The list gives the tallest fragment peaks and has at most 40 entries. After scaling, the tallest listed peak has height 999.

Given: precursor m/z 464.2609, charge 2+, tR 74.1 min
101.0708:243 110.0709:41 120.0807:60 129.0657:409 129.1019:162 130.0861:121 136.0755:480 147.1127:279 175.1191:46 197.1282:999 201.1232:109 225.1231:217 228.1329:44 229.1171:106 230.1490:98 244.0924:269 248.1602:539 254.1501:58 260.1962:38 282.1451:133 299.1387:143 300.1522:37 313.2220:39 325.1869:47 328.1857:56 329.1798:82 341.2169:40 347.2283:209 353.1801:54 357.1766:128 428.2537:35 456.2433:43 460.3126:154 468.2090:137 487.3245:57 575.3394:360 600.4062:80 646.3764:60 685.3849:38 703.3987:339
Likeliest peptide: [Gln->pyro-Glu]-QIGADLVTK
Assignment confidence: 0.99
Mods: cyclisation to pyroglutamate on the N-terminus; Calculated monoisotopic mass: 926.5073 Da; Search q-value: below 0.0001; Source protein: TRAP dicarboxylate transporter, DctP subunit (Rmet_1150, Q1LP90); Species: Cupriavidus metallidurans
Matched peaks:
mz,ion
101.07,imm(Q)
129.07,int. GA
129.10,y1-H2O
130.09,y1-NH3
147.11,y1
197.13,a2
201.12,int. VT
225.12,b2
229.12,int. DL
230.15,y2-H2O
244.09,int. GAD
248.16,y2
254.15,a3
282.15,b3
325.19,a4
328.19,int. DLV
347.23,y3
353.18,b4
357.18,int. IGAD
460.31,y4
468.21,b5
575.34,y5
646.38,y6
685.38,y7-H2O
703.40,y7

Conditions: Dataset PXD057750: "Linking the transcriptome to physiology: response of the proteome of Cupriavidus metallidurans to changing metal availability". Sample from Cupriavidus metallidurans CH34. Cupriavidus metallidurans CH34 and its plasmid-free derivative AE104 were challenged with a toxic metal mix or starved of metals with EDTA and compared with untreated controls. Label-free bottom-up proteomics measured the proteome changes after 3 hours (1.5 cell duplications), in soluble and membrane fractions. Recorded for this sample: medium: Tris-buffered mineral salt medium with sodium gluconate. Enzymatic digestion was performed using trypsin. Note that the data were acquired on Orbitrap Exploris 480 with HCD fragmentation.